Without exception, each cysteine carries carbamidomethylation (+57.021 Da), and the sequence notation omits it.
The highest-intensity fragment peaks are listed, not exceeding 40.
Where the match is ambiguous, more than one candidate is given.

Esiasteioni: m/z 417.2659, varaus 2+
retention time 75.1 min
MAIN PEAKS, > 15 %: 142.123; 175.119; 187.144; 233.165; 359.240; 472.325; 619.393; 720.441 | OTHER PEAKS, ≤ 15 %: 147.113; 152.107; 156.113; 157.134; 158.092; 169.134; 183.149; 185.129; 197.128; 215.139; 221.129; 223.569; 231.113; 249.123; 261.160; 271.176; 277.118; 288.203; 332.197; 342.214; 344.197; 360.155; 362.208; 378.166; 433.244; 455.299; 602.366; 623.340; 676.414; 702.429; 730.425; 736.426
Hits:
1. LTFIAIR (99%)
Formula: C40H68N10O9
Explained intensity: 84%
Backbone bonds with an ion: 6 of 6
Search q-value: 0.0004
Protein match: Uncharacterized protein ycf39 (KK1_034047, A0A151RPK0)
Position in protein: 261-267
Protein's organism: Cajanus cajan
Precursor neutral mass: 832.517 Da
What each peak is:
157.134: int. IA-CO
158.092: y1-NH3+
175.119: y1+
185.129: int. IA
187.144: a2+
197.128: b2-H2O+
215.139: b2+
221.129: int. TF-CO
231.113: int. TF-H2O
233.165: int. FI-CO
249.123: int. TF
261.160: int. FI
271.176: y2-NH3+
288.203: y2+
332.197: int. FIA
342.214: y3-NH3+
344.197: b3-H2O+
359.240: y3+
362.208: b3+
433.244: int. TFIA
455.299: y4-NH3+
472.325: y4+
602.366: y5-NH3+
619.393: y5+
702.429: y6-H2O+
720.441: y6+

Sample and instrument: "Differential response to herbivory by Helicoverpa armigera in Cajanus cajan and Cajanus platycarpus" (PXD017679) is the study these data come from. Biological source: Cajanus cajan. Conditions of this sample: material: leaf. enzyme=trypsin. Which instrument? Q Exactive HF.